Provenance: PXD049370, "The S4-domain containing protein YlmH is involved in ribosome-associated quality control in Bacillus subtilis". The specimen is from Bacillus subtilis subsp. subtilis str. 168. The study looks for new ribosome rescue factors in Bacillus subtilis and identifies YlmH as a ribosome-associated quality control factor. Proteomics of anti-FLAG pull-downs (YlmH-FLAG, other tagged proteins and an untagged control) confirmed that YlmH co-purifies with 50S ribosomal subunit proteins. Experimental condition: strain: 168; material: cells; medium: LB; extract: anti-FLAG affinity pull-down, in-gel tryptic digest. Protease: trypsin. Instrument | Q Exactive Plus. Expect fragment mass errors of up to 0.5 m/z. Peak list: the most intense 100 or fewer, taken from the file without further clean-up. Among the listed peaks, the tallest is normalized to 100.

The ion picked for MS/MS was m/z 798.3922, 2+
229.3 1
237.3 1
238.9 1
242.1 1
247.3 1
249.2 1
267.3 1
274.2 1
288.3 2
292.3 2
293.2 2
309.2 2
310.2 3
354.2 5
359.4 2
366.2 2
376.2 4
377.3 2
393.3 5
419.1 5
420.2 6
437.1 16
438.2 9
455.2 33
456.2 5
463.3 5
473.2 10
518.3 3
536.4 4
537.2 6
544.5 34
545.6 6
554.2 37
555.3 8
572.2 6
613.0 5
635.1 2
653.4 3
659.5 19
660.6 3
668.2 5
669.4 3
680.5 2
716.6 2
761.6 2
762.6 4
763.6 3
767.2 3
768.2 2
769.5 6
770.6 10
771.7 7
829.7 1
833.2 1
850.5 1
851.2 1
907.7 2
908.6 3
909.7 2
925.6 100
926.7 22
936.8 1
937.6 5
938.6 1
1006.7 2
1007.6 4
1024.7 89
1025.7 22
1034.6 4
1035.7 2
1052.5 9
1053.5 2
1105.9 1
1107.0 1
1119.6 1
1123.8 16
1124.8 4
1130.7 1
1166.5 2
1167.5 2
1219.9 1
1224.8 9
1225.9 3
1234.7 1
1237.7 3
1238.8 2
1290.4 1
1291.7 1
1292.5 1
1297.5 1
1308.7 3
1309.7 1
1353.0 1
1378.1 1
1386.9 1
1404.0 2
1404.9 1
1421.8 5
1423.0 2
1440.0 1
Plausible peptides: {"(+27.99)-TNQTVVHEDNAAIR": 0.85}
PTMs: formylation on the N-terminus; Backbone bonds with an ion: 9 of 13; Protein's organism: Bacillus subtilis; Observed mass: 1594.770 Da; Order not shown by the fragments: T1-Q3, H7-E8, N10-A11
Peak assignments: 288.3: y2, 354.2: b3-H2O, 455.2: b4-H2O, 463.3: y8^2, 473.2: b4, 544.5: y5, 545.6: y5 iso1, 554.2: b5-H2O, 572.2: b5, 613.0: y11^2, 653.4: b6-H2O, 659.5: y6, 660.6: y6 iso1, 770.6: y7-H2O, 908.6: y8-NH3, 909.7: y8-NH3 iso1, 925.6: y8, 926.7: y8 iso1, 937.6: b8, 938.6: b8 iso1, 1007.6: y9-NH3, 1024.7: y9, 1025.7: y9 iso1, 1034.6: b9-H2O, 1052.5: b9, 1053.5: b9 iso1, 1123.8: y10, 1124.8: y10 iso1, 1224.8: y11, 1225.9: y11 iso1, 1237.7: b11, 1238.8: b11 iso1, 1308.7: b12, 1309.7: b12 iso1, 1421.8: b13, 1423.0: b13 iso1